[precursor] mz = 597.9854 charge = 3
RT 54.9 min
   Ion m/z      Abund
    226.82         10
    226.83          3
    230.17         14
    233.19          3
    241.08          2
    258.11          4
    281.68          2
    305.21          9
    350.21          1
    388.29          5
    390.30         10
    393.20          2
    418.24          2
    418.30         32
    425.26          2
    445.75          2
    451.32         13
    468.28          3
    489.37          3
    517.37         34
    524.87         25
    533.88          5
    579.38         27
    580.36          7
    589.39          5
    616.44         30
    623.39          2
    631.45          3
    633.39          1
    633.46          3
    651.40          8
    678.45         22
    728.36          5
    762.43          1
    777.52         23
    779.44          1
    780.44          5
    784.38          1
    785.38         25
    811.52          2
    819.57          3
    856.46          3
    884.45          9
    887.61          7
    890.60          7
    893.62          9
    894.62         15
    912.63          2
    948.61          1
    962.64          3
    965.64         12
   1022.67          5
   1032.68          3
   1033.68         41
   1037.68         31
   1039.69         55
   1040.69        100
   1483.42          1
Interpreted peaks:
451.32  y1 +K(tmtpro)
580.36  y2 +E
651.40  y3 +A
780.44  y4 +E
468.28  b1 +(tmtpro)-Y
728.36  b3 +EM
785.38  b4 +G
884.45  b5 +V
281.68  y2-H2O²⁺
633.39  y3-H2O
762.43  y4-H2O
445.75  y5-H2O²⁺
856.46  a5
305.21  cleaved tag
Peptide call: (tmtpro)-YEMGVQEAEK(tmtpro) (fairly confident)
PTMs: a TMTpro tag on the N-terminus and a TMTpro tag on K10; Elemental formula: C66[13C]14H128N14[15N]4O25S; Calculated monoisotopic mass: 1790.9370 Da; Precursor error: -1.5 ppm; Intensity explained: 14%; Backbone bonds with an ion: 8 of 9; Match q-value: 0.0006; Protein: peptidylprolyl isomerase (ppiD, Q6MRQ5); Organism: Bdellovibrio bacteriovorus

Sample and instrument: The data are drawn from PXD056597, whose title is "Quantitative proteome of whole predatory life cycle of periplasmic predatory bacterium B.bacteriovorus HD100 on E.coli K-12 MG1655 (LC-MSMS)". The sample comes from Bdellovibrio bacteriovorus HD100. Conditions of this sample: strain: HD100 and K-12 MG1655; material: cell pellet; genotype: wild type; medium: Ca/HEPES buffer. Protein digestion was performed with trypsin. The mass spectrometer was Orbitrap Fusion Lumos.